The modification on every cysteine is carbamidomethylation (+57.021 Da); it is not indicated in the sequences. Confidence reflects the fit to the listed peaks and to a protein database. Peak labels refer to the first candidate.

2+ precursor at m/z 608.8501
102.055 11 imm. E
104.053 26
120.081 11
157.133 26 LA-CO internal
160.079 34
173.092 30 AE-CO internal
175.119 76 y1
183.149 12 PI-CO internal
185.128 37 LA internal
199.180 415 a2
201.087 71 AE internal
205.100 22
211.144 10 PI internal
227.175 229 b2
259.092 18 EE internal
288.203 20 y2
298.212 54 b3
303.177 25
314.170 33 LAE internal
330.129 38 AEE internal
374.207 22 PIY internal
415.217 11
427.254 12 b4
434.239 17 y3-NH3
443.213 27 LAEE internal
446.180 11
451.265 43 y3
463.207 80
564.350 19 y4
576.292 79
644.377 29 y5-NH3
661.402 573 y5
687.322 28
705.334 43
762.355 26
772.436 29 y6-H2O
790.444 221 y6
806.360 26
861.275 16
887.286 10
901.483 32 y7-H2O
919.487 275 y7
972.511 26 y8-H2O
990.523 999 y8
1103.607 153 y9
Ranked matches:
1. ILAEEPIYIR: 99%
Modified residues: none | Elemental formula: C57H93N13O16 | Precursor error: -0.6 ppm | Explained intensity: 89% | Bond coverage: 9 of 9 | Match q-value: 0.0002 | Observed mass: 1215.686 Da

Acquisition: Proteins were digested with trypsin. Spectrometer: Orbitrap Fusion Lumos.